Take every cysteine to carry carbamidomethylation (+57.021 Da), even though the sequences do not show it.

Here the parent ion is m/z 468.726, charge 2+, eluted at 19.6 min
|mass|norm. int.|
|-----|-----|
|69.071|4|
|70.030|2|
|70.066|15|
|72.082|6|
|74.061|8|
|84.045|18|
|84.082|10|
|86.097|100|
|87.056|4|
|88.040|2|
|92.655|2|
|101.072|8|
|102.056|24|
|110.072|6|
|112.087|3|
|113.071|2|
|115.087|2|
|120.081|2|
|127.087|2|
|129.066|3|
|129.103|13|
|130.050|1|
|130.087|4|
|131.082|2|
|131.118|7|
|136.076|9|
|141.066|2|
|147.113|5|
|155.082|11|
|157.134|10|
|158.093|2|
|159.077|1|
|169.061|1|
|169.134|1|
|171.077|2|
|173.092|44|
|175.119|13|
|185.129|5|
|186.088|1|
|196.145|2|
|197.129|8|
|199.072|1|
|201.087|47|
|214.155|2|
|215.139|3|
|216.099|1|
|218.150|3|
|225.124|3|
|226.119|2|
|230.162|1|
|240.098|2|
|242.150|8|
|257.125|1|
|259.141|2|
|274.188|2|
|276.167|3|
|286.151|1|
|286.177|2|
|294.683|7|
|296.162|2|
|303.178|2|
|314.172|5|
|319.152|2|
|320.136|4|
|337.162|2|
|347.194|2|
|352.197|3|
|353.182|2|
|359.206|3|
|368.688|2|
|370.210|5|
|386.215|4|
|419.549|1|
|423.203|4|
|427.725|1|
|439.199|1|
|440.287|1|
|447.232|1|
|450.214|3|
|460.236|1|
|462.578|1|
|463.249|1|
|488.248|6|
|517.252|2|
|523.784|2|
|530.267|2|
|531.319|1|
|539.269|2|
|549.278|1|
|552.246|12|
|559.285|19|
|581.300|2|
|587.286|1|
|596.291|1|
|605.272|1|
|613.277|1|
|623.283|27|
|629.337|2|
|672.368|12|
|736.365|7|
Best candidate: AEIAEM[Oxidation]TR (confidence 0.99)
Modifications: oxidation on M6
Chemical formula: C37H65N11O15S
Calculated mass: 935.4382 Da
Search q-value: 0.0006
Source protein: Keratin, type II cytoskeletal 8-like (LOC115583920, A0A671XHD7)
Location: 374-381
Species: Sparus aurata
Order not shown by the fragments: A1-E2
Marked peaks:
mz,ion
74.061,imm T
84.045,imm E-H2O
86.097,imm L/I
102.056,imm E
112.087,imm R-NH3
157.134,int IA-CO
158.093,y(1)-NH3
173.092,a(2)
175.119,y(1)
185.129,int IA
201.087,b(2)
259.141,y(2)-NH3
276.167,y(2)
286.177,a(3)
296.162,b(3)-H2O
314.172,b(3)
359.206,y(3)-CH4SO
368.688,y(6)++
423.203,y(3)
488.248,y(4)-CH4SO
552.246,y(4)
559.285,y(5)-CH4SO
605.272,y(5)-H2O
623.283,y(5)
672.368,y(6)-CH4SO
736.365,y(6)

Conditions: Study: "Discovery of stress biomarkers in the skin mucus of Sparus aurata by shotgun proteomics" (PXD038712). The origin of the sample is Sparus aurata. Sample details: material: skin mucus; treatment: hypoxia. Digestion: trypsin. Run on Q Exactive.